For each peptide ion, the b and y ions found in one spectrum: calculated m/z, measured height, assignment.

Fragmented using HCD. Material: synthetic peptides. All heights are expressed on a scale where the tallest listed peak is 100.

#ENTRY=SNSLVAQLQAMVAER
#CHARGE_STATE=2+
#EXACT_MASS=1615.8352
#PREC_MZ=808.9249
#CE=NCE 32
         M/Z          int   Annotation
--------------------------------------
     175.119           10           y1
     202.082           18           b2
     289.114           26           b3
     304.162            3           y2
     375.199           14           y3
     402.198           13           b4
     474.267            9           y4
     501.267            8           b5
     572.304            3           b6
     605.308           10           y5
     676.345           19           y6
     700.362            1           b7
     804.403           35           y7
     813.446            3           b8
     917.487           38           y8
    1012.542            1          b10
    1045.546           39           y9
    1116.583          100          y10
    1215.651           40          y11
    1328.735            5          y12
    1415.767            3          y13

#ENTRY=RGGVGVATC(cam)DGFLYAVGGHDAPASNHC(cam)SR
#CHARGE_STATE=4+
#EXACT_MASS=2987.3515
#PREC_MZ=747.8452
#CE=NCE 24
         M/Z          int   Annotation
--------------------------------------
     175.119            4           y1
     280.124            3       y4(2+)
     299.177           14       b7(2+)
     349.701            6       b8(2+)
     427.241            4           b5
     455.862            3      y13(3+)
     464.706            5       y8(2+)
     487.230            4      b10(2+)
     488.885            5      y14(3+)
     500.225            8       y9(2+)
     512.564            4      y15(3+)
     515.740           11      b11(2+)
     526.310           20           b6
     557.738            3      y10(2+)
     566.918           14      y16(3+)
     589.275           23      b12(2+)
     597.347           26           b7
     604.613           13      y17(3+)
     626.268            8      y11(2+)
     645.817           20      b13(2+)
     653.636            3      y18(3+)
     654.779           12      y12(2+)
     672.643            3      y19(3+)
     683.289           55      y13(2+)
     698.394           15           b8
     727.348            9      b14(2+)
     732.823           44      y14(2+)
     762.867           13      b15(2+)
     768.342           63      y15(2+)
     798.011            9      y22(3+)
     849.874          100      y16(2+)
     858.425            7           b9
     906.416           51      y17(2+)
     928.405           12           y8
     937.952            3      b19(2+)
     973.452            7          b10
     979.950            8      y18(2+)
     995.465            3      b20(2+)
     999.443            6           y9
    1008.461           15      y19(2+)
    1030.474           20          b11
    1065.974           17      y20(2+)
    1145.990            9      y21(2+)
    1177.542           26          b12
    1196.513            3      y22(2+)
    1290.626           11          b13

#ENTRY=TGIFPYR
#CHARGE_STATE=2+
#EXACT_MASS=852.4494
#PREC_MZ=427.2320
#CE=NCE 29
         M/Z          int   Annotation
--------------------------------------
     159.076           16           b2
     175.119           13           y1
     272.160           15           b3
     291.655            5       y4(2+)
     338.182            3           y2
     435.235           71           y3
     582.303          100           y4
     695.388           19           y5
     752.409           23           y6

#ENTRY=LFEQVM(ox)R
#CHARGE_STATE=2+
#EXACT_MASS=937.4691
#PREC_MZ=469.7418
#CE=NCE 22
         M/Z          int   Annotation
--------------------------------------
     175.119            4           y1
     261.160           44           b2
     275.144            1       y4(2+)
     322.154            8           y2
     339.666            5       y5(2+)
     390.202            6           b3
     413.200           20       y6(2+)
     421.223           11           y3
     518.261            3           b4
     549.281           24           y4
     617.329            2           b5
     678.324          100           y5
     764.365            1           b6
     825.392           20           y6

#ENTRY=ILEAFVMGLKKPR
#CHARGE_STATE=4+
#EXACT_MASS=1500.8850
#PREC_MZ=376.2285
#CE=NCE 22
         M/Z          int   Annotation
--------------------------------------
     175.119            1           y1
     227.175            8           b2
     233.494            1       y6(3+)
     264.684            2       y4(2+)
     272.172            4           y2
     277.174            5       y7(3+)
     310.197            4       y8(3+)
     321.227            3       y5(2+)
     349.737           31       y6(2+)
     356.218            7           b3
     359.220            4       y9(3+)
     382.899            1      y10(3+)
     400.267            5           y3
     415.257          100       y7(2+)
     425.913            1      y11(3+)
     427.255           13           b4
     463.608            5      y12(3+)
     464.792           46       y8(2+)
     528.362            5           y4
     538.326           11       y9(2+)
     573.844           18      y10(2+)
     574.324           16           b5
     638.366            8      y11(2+)
     641.446            1           y5
     673.392            2           b6
     698.467            5           y6
     829.508            1           y7

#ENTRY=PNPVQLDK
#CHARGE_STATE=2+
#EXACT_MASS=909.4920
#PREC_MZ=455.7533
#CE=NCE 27
         M/Z          int   Annotation
--------------------------------------
     147.113            4           y1
     212.103           55           b2
     262.140            4           y2
     309.156            1           b3
     350.205            8       y6(2+)
     375.224            5           y3
     407.227            3       y7(2+)
     408.224            2           b4
     503.282            8           y4
     536.283            2           b5
     602.351            4           y5
     649.367            1           b6
     699.404          100           y6
     764.394            2           b7
     813.446           16           y7

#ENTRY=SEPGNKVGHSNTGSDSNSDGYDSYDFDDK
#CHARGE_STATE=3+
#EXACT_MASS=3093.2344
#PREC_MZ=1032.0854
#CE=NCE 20
         M/Z          int   Annotation
--------------------------------------
     147.113            6           y1
     189.087           30       y3(2+)
     217.082           45           b2
     262.140           32           y2
     524.235           45           y4
     604.786           13      b12(2+)
     639.262           18           y5
     676.813           10      b14(2+)
     712.362           17           b7
     734.327           75      b15(2+)
     834.864           37      b17(2+)
     878.380           37      b18(2+)
     889.357           24           y7
     906.443           20           b9
     935.894          100      b19(2+)
     964.404           29      b20(2+)
    1004.384           32           y8
    1045.936           15      b21(2+)
    1094.907           17      y20(2+)
    1103.449           48      b22(2+)
    1224.469           53          y10
    1228.497           16      b24(2+)
    1241.481           19      y23(2+)
    1286.010           31      b25(2+)
    1339.496           11          y11
    1439.587           97      y27(2+)
    1627.603           14          y14

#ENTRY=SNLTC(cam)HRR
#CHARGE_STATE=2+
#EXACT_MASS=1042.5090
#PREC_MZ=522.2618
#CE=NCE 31
         M/Z          int   Annotation
--------------------------------------
     175.119          100           y1
     202.082           73           b2
     315.166            9           b3
     421.724           15       y6(2+)
     435.206           13       b7(2+)
     729.357           10           y5
     869.405           43           b7

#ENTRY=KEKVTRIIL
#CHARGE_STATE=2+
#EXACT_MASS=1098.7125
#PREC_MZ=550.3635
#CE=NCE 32
         M/Z          int   Annotation
--------------------------------------
     132.102            5           y1
     245.186            4           y2
     258.145           12           b2
     371.732           13       b6(2+)
     386.240            6           b3
     421.795           16       y7(2+)
     428.274           10       b7(2+)
     484.816           38       b8(2+)
     485.308           20           b4
     486.316            4       y8(2+)
     514.371            4           y4
     615.419           42           y5
     714.487           64           y6
     742.457            3           b6
     842.582          100           y7
     855.541            6           b7
     968.625            3           b8
     971.625           93           y8

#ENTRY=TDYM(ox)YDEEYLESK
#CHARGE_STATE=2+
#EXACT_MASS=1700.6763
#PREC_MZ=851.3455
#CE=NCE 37
         M/Z          int   Annotation
--------------------------------------
     147.113           23           y1
     217.082           69           b2
     234.145          100           y2
     363.187           40           y3
     380.145           63           b3
     476.271           49           y4
     527.181           20           b4
     639.335           43           y5
     690.244            2           b5
     768.377           18           y6
     897.420           22           y7
    1012.447           33           y8
    1175.510           43           y9
    1322.546            3          y10

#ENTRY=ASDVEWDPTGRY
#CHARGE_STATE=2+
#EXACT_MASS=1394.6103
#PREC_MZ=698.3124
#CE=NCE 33
         M/Z          int   Annotation
--------------------------------------
     159.076            3           b2
     182.081            1           y1
     274.103           31           b3
     338.182            1           y2
     354.669            1       y6(2+)
     373.172            7           b4
     395.204            5           y3
     496.251            2           y4
     502.214            5           b5
     593.304          100           y5
     688.294            2           b6
     708.331           20           y6
     803.321            1           b7
     894.410           29           y7
    1023.453           25           y8
    1122.521            3           y9
    1237.548            2          y10
    1324.580            1          y11